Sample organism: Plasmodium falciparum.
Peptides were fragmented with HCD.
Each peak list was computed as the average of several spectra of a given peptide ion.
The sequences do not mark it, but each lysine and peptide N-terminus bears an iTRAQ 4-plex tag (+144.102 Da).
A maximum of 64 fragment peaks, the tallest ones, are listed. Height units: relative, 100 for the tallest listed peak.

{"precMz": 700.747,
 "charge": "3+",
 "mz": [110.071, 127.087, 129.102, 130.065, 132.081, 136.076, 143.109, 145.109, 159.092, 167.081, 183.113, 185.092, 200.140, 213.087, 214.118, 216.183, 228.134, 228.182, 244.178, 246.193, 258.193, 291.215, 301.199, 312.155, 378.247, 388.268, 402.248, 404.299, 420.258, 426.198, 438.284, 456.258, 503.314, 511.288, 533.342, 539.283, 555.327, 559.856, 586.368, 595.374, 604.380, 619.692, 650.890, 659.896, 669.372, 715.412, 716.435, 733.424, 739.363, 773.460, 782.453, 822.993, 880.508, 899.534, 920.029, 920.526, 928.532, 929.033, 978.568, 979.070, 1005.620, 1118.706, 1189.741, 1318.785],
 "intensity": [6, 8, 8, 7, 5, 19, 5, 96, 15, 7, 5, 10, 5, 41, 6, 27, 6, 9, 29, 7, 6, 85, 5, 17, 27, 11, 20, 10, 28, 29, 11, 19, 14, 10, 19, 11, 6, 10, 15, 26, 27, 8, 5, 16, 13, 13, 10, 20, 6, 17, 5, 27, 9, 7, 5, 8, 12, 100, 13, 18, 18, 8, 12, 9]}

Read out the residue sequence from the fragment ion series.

The precursor's neutral mass is 2099.219 Da, given m/z 700.747 and charge 3+.

Reading the y ions from the C-terminus, with water plus a proton (19.018) as the start:
y1 291.215: +272.197 = K(+144.10)
y2 420.258: +129.043 = E
y3 533.342: +113.084 = L/I
y4 604.380: +71.038 = A
y5 733.424: +129.044 = E
y6 1005.620: +272.196 = K(+144.10)
y7 1118.706: +113.086 = L/I
y8 1189.741: +71.035 = A
y9 1318.785: +129.044 = E
Step from the final y ion to the whole peptide (MH+): 781.44 = an open gap

Stepping through the b ions from the N-terminus, beginning from a proton (1.007):
b1 244.178: +243.171 = V with the terminal +144.10
b3 456.258: +212.080 = perhaps D + P (order unknown)
b4 555.327: +99.069 = V
b5 669.372: +114.045 = N
b6 782.453: +113.081 = L/I

Reading, N- to C-terminus: V[212.080 Da]VNLEALKEALEK (unresolved stretches are given as masses). I and L are not distinguished.

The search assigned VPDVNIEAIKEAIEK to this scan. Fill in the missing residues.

PD accounts for the 212.080 gap (calc. 212.080).
The whole peptide comes to 2099.220 Da, against 2099.219 measured.

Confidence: secure, 99%
Labelled peaks: tag ion = 145.11 | int PD-CO = 185.09 | int NI-CO = 200.14 | int PD = 213.09 | int VN = 214.12 | a1 = 216.18 | int NI = 228.13 | b1 = 244.18 | y1 = 291.22 | int PDV = 312.16 | y2-H2O = 402.25 | y2 = 420.26 | int PDVN = 426.20 | b3 = 456.26 | y6 2+ = 503.31 | y3 = 533.34 | int PDVNI = 539.28 | b4 = 555.33 | y7 2+ = 559.86 | y4-H2O = 586.37 | y8 2+ = 595.37 | y4 = 604.38 | y14 3+ = 619.69 | y9-H2O 2+ = 650.89 | y9 2+ = 659.90 | b5 = 669.37 | y5-H2O = 715.41 | y10 2+ = 716.44 | y5 = 733.42 | y11 2+ = 773.46 | b6 = 782.45 | y12 2+ = 822.99 | y13 2+ = 880.51 | y14-H2O 2+ = 920.03 | y14-NH3 2+ = 920.53 | y14 2+ = 929.03 | y6 = 1005.62 | y7 = 1118.71 | y8 = 1189.74 | y9 = 1318.79